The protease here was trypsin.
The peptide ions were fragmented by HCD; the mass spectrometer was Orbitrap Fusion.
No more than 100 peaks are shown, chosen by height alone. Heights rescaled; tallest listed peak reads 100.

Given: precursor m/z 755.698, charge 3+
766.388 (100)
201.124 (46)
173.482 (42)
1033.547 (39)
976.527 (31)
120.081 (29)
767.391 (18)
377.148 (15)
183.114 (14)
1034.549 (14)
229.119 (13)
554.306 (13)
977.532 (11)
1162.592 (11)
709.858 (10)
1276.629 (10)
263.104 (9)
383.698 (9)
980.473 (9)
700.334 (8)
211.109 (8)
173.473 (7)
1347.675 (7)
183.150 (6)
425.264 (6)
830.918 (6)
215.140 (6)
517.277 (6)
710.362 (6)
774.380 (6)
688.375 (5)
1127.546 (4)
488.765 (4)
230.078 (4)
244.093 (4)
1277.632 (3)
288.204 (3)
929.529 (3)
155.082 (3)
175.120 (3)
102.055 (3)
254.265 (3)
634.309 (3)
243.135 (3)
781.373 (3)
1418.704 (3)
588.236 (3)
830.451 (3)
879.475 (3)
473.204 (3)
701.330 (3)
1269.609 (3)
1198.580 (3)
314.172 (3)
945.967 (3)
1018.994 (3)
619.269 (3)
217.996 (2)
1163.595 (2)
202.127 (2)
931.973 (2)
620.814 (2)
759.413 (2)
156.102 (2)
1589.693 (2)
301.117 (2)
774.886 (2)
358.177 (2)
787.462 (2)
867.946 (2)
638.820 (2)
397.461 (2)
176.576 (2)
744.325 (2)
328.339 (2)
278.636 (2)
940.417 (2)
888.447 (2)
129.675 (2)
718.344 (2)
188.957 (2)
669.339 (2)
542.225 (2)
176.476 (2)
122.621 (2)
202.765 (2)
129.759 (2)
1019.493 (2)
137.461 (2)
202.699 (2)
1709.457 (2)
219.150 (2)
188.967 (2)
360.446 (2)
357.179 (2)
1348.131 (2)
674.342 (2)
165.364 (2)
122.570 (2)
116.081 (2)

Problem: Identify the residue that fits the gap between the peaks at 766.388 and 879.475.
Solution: The match is leucine or isoleucine (L/I): gap 113.087, residue mass 113.084.

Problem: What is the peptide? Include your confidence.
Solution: EVFDNLEAANEGPLPDEHLR [99%]

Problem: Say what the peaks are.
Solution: {"766.39": "y(6)", "201.12": "a(2)", "1033.55": "y(9)", "976.53": "y(8)", "120.08": "imm. F", "767.39": "y(6) isotope", "377.15": "internal FDN", "1034.55": "y(9) isotope", "229.12": "b(2)", "554.31": "y(4)", "977.53": "y(8) isotope", "1162.59": "y(10)", "709.86": "y(13) 2+", "1276.63": "y(11)", "263.10": "internal FD", "383.70": "y(6) 2+", "700.33": "b(6)-H2O", "211.11": "b(2)-H2O", "1347.68": "y(12)", "425.26": "y(3)", "830.92": "y(15) 2+", "215.14": "internal LE-CO", "517.28": "y(9) 2+", "710.36": "y(13) 2+ isotope", "774.38": "y(14) 2+", "488.77": "y(8) 2+", "230.08": "internal DN", "244.09": "internal NE", "1277.63": "y(11) isotope", "288.20": "y(2)", "155.08": "internal GP", "175.12": "y(1)", "102.06": "a(1)", "243.14": "internal LE", "1418.70": "y(13)", "588.24": "b(5)-NH3", "879.48": "y(7)", "473.20": "b(4)-H2O", "314.17": "internal LEA", "1018.99": "y(18) 2+", "1163.60": "y(10) isotope", "202.13": "a(2) isotope", "301.12": "internal NEG", "774.89": "y(14) 2+ isotope", "358.18": "b(3)-H2O", "638.82": "y(11) 2+", "718.34": "b(6)", "669.34": "y(5)", "1019.49": "y(18) 2+ isotope", "357.18": "internal NLE", "674.34": "y(12) 2+"}

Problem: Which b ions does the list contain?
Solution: b2 and b6.

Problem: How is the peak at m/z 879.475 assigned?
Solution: Peak at m/z 879.475, assigned y(7): the last 7 residues (LPDEHLR), charge 1+.

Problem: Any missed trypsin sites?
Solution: There are none.

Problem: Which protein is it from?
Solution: Bifunctional chorismate mutase/prephenate dehydratase (DVU_0462, Q72EV6), residues 65 to 84.